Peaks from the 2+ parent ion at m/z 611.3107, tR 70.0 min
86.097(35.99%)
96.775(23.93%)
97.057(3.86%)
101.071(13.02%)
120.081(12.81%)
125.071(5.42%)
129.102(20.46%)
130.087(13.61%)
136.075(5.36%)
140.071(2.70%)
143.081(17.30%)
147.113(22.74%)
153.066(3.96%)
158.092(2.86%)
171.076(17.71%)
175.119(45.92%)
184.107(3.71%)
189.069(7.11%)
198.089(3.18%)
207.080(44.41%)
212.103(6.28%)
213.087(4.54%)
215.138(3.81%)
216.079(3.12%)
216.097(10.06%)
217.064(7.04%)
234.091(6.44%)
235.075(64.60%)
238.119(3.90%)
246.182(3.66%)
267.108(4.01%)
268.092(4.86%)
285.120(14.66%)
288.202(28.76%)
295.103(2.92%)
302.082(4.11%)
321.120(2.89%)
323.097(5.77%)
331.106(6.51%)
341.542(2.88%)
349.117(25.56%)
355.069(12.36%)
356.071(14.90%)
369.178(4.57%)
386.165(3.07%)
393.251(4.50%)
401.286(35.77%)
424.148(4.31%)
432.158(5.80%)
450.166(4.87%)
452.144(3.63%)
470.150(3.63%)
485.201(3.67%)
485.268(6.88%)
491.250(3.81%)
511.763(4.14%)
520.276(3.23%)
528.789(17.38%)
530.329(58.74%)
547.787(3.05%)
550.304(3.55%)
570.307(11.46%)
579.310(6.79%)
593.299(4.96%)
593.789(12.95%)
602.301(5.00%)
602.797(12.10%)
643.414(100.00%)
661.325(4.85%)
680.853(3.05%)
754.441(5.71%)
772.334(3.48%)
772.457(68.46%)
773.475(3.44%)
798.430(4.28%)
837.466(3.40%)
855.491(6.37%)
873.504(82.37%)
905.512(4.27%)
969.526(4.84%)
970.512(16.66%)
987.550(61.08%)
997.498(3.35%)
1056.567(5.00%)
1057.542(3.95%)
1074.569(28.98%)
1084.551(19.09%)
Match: M[Oxidation]SNTELELLR - 0.99
Modifications: oxidation on M1
Monoisotopic mass: 1220.6071 Da
Precursor mass error: -0.2 ppm
Protein match: Protein AroA(G) (aroA, P39912)
Neutral mass: 1220.607 Da
Stretches of unproven order: none
Fragment annotation: 86.097 = imm(L/I) | 158.092 = y1-17 | 171.076 = b2-64 | 175.119 = y1 | 198.089 = NT-18 internal | 207.080 = a2 | 216.097 = NT internal | 217.064 = b2-18 | 235.075 = b2 | 285.120 = b3-64 | 288.202 = y2 | 321.120 = a3 | 331.106 = b3-18 | 349.117 = b3 | 386.165 = b4-64 | 401.286 = y3 | 432.158 = b4-18 | 450.166 = b4 | 485.268 = y8-18(2+) | 528.789 = y9-18(2+) | 530.329 = y4 | 579.310 = precursor-64(2+) | 602.301 = precursor-18(2+) | 602.797 = precursor-17(2+) | 643.414 = y5 | 754.441 = y6-18 | 772.457 = y6 | 855.491 = y7-18 | 873.504 = y7 | 970.512 = y8-17 | 987.550 = y8 | 1056.567 = y9-18 | 1057.542 = y9-17 | 1074.569 = y9

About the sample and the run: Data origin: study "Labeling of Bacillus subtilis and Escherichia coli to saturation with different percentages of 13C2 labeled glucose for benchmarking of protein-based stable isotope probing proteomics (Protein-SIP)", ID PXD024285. The study's record names Escherichia coli and Bacillus subtilis subsp. subtilis 6051-HGW. Digested with trypsin. The mass spectrometer used was Q Exactive Plus, with HCD as the fragmentation method.